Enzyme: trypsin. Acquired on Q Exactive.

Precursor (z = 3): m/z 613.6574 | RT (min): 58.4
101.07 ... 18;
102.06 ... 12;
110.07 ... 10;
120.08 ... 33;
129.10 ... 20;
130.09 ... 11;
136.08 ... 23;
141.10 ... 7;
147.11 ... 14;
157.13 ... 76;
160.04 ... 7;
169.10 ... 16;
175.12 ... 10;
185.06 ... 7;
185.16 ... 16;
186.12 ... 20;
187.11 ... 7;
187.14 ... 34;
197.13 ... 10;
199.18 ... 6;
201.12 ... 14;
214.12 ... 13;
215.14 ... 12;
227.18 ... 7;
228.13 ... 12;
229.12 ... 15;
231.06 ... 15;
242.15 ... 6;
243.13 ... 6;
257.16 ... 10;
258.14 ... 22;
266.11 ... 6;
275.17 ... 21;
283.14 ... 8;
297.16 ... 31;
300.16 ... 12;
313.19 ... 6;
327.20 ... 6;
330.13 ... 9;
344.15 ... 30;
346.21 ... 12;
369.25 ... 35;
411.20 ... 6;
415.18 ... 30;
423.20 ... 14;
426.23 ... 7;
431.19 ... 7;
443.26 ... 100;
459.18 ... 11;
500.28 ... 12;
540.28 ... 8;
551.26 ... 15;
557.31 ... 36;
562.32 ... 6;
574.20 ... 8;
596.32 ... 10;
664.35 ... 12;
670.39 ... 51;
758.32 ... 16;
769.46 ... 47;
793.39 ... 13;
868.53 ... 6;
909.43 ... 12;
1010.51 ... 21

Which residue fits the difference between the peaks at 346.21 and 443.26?
Here the gap is 97.05, a match for proline (P) with its residue mass of 97.05.

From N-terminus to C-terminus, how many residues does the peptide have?
17 amino acid residues.

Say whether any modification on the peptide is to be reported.
No reportable modification.

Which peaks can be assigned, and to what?
147.11 → y1
275.17 → y2
346.21 → y3
443.26 → y4
557.31 → y5
670.39 → y6
769.46 → y7
868.53 → y8
300.16 → b3
415.18 → b4
758.32 → b7
129.10 → y1-H2O
130.09 → y1-NH3
257.16 → y2-H2O
258.14 → y2-NH3
426.23 → y4-NH3
540.28 → y5-NH3
157.13 → a2
141.10 → internal PA-CO
169.10 → internal PA
186.12 → internal VN-CO
201.12 → internal LD-CO
214.12 → internal VN
228.13 → internal IN
229.12 → internal LD
231.06 → internal DD
283.14 → internal NPA
297.16 → internal PAQ
313.19 → internal VNV
327.20 → internal VIN
330.13 → internal DDV
344.15 → internal LDD
411.20 → internal NPAQ
459.18 → internal DDID
101.07 → Q immonium

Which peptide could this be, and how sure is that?
ALDDIDDVNVVINPAQK (prob. 0.99)